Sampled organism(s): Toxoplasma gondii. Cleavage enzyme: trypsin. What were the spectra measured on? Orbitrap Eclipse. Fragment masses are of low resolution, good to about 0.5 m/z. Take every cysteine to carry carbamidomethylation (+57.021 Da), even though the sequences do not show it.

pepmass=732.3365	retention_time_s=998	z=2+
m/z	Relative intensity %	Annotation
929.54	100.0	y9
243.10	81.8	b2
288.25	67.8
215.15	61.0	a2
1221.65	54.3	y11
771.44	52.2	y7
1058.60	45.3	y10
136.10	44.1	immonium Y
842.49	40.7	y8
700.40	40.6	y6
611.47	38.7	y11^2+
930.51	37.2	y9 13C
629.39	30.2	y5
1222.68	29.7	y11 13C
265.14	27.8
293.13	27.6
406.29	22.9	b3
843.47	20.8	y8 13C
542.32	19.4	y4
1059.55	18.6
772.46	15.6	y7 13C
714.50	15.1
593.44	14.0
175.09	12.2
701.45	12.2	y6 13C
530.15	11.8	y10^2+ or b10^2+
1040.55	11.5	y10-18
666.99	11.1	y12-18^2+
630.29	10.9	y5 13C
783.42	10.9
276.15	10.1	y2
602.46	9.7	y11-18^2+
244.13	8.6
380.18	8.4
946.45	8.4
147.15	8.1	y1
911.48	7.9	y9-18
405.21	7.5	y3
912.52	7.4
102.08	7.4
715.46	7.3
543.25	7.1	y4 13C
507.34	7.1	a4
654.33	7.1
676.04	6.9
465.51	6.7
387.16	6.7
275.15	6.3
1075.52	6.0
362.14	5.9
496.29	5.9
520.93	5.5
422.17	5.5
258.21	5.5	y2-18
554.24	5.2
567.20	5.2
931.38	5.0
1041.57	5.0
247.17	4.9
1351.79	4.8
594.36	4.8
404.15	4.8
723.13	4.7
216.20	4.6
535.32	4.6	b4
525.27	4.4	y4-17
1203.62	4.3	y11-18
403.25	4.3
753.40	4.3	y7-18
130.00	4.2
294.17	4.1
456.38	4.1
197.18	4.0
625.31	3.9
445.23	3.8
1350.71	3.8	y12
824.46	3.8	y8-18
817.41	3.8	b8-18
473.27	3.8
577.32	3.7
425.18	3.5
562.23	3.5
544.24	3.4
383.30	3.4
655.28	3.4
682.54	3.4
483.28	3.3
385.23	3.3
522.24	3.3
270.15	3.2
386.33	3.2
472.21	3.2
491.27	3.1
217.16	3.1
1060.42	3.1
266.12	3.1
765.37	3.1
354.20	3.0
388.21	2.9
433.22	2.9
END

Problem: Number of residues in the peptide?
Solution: The peptide is 13 residues long.

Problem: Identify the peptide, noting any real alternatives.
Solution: LEYESAAASHEEK - 99%

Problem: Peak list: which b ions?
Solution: b2, b3 and b4.

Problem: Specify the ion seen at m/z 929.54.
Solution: The signal at m/z 929.54 is annotated y9: the last 9 residues (SAAASHEEK), charge 1+.